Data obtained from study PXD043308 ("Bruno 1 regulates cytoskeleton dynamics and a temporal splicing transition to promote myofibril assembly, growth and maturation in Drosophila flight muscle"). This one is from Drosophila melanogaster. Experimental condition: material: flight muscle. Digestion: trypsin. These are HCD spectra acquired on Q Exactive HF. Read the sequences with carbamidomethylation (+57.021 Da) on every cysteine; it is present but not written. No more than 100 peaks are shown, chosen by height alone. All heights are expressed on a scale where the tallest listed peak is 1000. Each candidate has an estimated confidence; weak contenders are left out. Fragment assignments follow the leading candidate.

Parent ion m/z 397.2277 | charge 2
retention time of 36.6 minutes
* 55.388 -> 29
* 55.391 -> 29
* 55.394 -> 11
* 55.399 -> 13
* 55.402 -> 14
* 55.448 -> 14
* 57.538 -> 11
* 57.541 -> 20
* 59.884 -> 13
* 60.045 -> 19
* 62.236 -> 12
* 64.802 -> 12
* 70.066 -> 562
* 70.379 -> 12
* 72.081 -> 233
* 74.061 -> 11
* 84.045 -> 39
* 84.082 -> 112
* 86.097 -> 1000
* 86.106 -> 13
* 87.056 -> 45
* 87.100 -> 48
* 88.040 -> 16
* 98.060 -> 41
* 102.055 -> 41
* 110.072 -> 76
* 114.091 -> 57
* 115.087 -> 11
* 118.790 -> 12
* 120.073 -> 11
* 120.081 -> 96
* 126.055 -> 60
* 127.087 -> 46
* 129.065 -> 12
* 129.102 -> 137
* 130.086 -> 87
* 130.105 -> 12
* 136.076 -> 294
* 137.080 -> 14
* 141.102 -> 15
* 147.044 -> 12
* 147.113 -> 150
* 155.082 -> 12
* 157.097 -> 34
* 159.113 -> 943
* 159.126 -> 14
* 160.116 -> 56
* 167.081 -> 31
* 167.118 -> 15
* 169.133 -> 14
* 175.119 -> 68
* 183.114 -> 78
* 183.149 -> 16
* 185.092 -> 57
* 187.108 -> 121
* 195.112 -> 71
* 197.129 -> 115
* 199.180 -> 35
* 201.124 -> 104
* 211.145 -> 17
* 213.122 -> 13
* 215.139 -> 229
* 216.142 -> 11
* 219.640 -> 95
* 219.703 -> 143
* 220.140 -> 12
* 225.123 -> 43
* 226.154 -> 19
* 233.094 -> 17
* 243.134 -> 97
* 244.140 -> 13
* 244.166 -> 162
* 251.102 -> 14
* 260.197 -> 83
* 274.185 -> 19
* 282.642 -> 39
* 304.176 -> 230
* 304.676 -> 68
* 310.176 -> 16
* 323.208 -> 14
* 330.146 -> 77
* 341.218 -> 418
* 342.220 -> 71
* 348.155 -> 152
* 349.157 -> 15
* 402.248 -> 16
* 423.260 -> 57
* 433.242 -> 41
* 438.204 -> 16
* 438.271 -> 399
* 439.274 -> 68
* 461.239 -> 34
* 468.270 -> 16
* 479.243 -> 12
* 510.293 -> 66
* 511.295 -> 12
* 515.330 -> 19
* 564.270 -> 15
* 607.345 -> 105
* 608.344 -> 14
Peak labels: 147.113 y1 +K, 260.197 y2 +L, 423.260 y3 +Y, 510.293 y4 +S, 607.345 y5 +P, 304.176 y5^2, 187.108 b2 +SV, 129.102 y1-H2O, 130.086 y1-NH3, 60.045 a1, 159.113 a2, 157.097 internal PS-CO, 167.081 internal PS-H2O, 169.133 internal VP-CO, 185.092 internal PS, 197.129 internal VP, 233.094 internal SY-H2O, 251.102 internal SY, 330.146 internal PSY-H2O, 348.155 internal PSY, 461.239 internal PSYL, 70.066 Imm-P, 72.081 Imm-V, 84.082 Imm-K-NH3, 86.097 Imm-L/I, 136.076 Imm-Y, 87.100 Imm-L/I iso1, 130.105 y1-H2O iso1, 137.080 Imm-Y iso1, 160.116 a2 iso1, 304.676 y5^2 iso1, 349.157 internal PSY iso1, 511.295 y4 iso1, 608.344 y5 iso1
Assignment: SVPSYLK [95%]
Formula: C37H60N8O11; Theoretical neutral mass: 792.4382 Da; Mass error: +3.4 ppm; Intensity explained: 61%; Taxon: Drosophila melanogaster